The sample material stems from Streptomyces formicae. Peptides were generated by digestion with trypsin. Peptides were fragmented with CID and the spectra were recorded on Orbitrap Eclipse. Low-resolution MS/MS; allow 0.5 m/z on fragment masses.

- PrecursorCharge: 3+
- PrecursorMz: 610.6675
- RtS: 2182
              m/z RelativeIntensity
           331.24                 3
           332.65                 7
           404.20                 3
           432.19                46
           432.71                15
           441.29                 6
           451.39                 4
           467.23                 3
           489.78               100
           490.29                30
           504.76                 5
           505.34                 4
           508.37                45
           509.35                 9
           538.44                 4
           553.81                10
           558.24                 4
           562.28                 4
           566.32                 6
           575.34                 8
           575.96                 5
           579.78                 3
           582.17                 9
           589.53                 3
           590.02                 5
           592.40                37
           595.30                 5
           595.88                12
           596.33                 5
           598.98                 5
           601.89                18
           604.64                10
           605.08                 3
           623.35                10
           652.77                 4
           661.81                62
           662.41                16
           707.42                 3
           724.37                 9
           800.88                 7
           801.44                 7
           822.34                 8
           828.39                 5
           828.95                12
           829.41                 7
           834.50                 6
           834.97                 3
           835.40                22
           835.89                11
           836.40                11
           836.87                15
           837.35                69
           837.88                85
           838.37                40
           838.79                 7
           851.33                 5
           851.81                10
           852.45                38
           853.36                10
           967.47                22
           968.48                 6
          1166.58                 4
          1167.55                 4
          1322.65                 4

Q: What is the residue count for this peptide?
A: 11 residues long.

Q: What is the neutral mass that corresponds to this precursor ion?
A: Applying (m/z − 1.00728) × 3 yields 1828.981 Da.

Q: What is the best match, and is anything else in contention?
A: [TMTpro]-RTSVDDQTDGK[TMTpro] [near certain]

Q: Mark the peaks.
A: 489.78: b6++, 661.81: b9++, 432.19: b5++, 508.37: y2, 852.45: y5, 835.40: y5-NH3 or a5, 967.47: y6, 853.36: y5 13C, 553.81: b7++, 623.35: y3, 509.35: y2 13C, 724.37: y4, 968.48: y6 13C, 562.28: b2, 1322.65: b9, 451.39: y1, 707.42: y4-NH3

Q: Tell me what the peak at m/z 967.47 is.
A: Identity of m/z 967.47: y6 - the last 6 residues (DQTDGK), charge 1+.

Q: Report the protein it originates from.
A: Peptidase C39-like domain-containing protein (KY5_1182c, A0A291Q361), residues 158 to 168.

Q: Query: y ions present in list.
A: y1, y2, y3, y4, y5 and y6.